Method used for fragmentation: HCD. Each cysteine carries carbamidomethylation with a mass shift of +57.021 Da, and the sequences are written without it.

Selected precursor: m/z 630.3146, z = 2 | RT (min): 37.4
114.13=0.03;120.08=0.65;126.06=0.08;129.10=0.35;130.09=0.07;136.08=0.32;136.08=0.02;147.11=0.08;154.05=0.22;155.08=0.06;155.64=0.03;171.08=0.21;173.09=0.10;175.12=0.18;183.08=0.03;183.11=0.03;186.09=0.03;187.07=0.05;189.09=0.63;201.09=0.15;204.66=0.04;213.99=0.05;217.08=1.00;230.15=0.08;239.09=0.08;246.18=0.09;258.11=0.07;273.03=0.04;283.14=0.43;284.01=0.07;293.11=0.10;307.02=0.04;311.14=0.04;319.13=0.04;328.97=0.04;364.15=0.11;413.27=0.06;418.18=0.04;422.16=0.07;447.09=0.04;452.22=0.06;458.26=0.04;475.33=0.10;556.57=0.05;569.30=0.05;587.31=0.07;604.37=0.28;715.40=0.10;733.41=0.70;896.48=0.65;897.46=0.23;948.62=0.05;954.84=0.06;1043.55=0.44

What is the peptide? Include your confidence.
SEFYEETKVK 99%

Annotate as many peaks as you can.
147.11 [y1], 246.18 [y2], 475.33 [y4], 604.37 [y5], 733.41 [y6], 896.48 [y7], 1043.55 [y8], 217.08 [b2], 364.15 [b3], 129.10 [y1-H2O], 130.09 [y1-NH3], 715.40 [y6-H2O], 189.09 [a2], 230.15 [int TK], 283.14 [int FY-CO], 293.11 [int YE], 311.14 [int FY], 422.16 [int YEE], 458.26 [int ETKV], 120.08 [Imm-F], 136.08 [Imm-Y]